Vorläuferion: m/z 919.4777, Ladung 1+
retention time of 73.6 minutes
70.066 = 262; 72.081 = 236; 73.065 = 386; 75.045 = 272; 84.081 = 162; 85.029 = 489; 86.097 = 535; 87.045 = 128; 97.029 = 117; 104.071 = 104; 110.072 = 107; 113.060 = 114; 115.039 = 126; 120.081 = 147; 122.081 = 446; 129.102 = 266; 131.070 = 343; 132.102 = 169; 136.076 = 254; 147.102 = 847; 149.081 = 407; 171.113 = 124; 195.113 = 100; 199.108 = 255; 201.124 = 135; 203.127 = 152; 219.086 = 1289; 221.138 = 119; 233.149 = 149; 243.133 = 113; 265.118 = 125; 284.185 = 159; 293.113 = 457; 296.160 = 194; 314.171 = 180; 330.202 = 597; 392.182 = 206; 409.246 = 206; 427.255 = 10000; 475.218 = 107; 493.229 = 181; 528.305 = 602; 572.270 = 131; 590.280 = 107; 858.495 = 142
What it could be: {"YEVTPPTL": "very strong, 99%"}
Mods: none
Elemental formula: C43H66N8O14
Precursor error: +0.6 ppm
Explained intensity: 70%
Backbone bonds with an ion: 6 of 7
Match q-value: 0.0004
Species: Homo sapiens
Order taken from the database: Y1-E2
Annotation: 70.066 = immonium P | 72.081 = immonium V | 86.097 = immonium L/I | 132.102 = y1 | 136.076 = immonium Y | 171.113 = internal TP-CO | 195.113 = internal PP | 199.108 = internal TP | 201.124 = internal VT | 233.149 = y2 | 265.118 = a2 | 293.113 = b2 | 296.160 = internal TPP | 330.202 = y3 | 392.182 = b3 | 409.246 = y4-H2O | 427.255 = y4 | 475.218 = b4-H2O | 493.229 = b4 | 528.305 = y5 | 572.270 = b5-H2O | 590.280 = b5

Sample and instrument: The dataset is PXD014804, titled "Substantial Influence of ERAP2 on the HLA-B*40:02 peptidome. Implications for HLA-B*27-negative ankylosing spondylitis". organism=Homo sapiens. Sample conditions: strain: HMy2.C1R transfected with HLA-B*40:02; material: B lymphoblastoid cells; extract: HLA class I-bound peptides (W6/32 immunoaffinity, acid elution). Data were acquired on peptides that had not been treated with a protease. Note that the data were acquired on Q Exactive with HCD fragmentation.